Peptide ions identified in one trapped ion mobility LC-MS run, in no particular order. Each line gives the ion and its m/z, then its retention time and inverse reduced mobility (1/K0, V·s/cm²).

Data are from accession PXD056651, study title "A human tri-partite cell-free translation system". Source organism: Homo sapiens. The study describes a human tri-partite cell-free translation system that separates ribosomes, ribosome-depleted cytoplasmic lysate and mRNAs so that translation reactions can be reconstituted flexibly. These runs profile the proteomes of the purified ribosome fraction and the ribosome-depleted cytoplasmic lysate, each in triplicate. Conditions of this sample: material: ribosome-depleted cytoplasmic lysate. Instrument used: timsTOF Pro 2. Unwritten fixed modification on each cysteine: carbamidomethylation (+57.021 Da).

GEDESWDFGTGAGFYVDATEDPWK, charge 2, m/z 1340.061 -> 1/K0 1.306, RT 103.8 min
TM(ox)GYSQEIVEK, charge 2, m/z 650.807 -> 1/K0 0.931, RT 30.5 min
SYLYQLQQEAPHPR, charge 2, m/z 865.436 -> 1/K0 1.113, RT 56.4 min
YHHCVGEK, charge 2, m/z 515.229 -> 1/K0 0.810, RT 5.8 min
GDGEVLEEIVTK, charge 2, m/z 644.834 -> 1/K0 0.938, RT 68.9 min
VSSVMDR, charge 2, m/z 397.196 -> 1/K0 0.728, RT 16.1 min
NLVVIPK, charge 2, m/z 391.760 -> 1/K0 0.741, RT 52.1 min
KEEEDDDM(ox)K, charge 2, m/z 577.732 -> 1/K0 0.848, RT 0.6 min
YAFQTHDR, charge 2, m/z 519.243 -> 1/K0 0.834, RT 17.5 min
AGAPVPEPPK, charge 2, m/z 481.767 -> 1/K0 0.767, RT 32.7 min
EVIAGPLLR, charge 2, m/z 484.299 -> 1/K0 0.815, RT 63.9 min
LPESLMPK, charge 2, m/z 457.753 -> 1/K0 0.789, RT 52.3 min
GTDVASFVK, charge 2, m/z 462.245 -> 1/K0 0.777, RT 45.6 min
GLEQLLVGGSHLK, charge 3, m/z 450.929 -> 1/K0 0.783, RT 72.1 min
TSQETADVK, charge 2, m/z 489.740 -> 1/K0 0.792, RT 9.4 min
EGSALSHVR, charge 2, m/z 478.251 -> 1/K0 0.814, RT 13.3 min
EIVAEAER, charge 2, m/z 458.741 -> 1/K0 0.817, RT 20.9 min
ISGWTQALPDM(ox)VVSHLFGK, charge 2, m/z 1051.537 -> 1/K0 1.279, RT 103.8 min
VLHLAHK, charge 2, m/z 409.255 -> 1/K0 0.766, RT 9.9 min
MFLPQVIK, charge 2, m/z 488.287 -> 1/K0 0.808, RT 77.4 min
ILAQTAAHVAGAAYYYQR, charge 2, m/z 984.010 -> 1/K0 1.213, RT 58.0 min
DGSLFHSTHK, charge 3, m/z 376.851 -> 1/K0 0.679, RT 15.1 min
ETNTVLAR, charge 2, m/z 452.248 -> 1/K0 0.797, RT 20.1 min
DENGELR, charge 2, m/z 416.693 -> 1/K0 0.769, RT 11.7 min
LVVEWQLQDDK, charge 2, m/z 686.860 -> 1/K0 0.971, RT 70.5 min
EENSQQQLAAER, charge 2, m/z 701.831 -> 1/K0 0.942, RT 17.6 min
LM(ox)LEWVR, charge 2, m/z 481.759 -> 1/K0 0.820, RT 69.2 min
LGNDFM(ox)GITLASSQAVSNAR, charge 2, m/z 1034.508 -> 1/K0 1.171, RT 74.6 min
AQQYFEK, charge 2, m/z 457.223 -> 1/K0 0.794, RT 20.2 min
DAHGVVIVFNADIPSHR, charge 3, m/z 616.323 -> 1/K0 0.925, RT 69.3 min
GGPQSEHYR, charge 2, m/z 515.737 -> 1/K0 0.828, RT 8.9 min
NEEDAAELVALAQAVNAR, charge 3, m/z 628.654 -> 1/K0 0.924, RT 94.9 min
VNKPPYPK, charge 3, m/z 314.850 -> 1/K0 0.672, RT 15.2 min
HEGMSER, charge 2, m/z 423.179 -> 1/K0 0.767, RT 6.6 min
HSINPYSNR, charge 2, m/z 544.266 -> 1/K0 0.861, RT 15.2 min
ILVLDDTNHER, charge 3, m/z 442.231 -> 1/K0 0.749, RT 41.3 min
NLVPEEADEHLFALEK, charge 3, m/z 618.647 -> 1/K0 0.887, RT 76.4 min